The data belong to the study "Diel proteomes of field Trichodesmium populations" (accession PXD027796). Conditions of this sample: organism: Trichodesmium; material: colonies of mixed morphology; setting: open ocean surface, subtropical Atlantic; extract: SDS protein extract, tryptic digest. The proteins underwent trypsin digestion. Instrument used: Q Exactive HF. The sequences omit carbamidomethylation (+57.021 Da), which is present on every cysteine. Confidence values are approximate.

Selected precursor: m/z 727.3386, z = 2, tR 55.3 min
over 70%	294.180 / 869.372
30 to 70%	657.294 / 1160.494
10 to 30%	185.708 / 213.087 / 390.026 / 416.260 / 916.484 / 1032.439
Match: EREQNPDYQFK
Match confidence: high
Chemical formula: C63H92N18O22
Mass error: -0.5 ppm
Share of listed intensity explained: 81%
Measured neutral mass: 1452.663 Da
Residues whose order the peaks leave open: E1-N5, P6-D7, F10-K11
Fragment annotation: PD internal 213.087; y2+ 294.180; b5+ 657.294; b7+ 869.372; b8+ 1032.439; b9+ 1160.494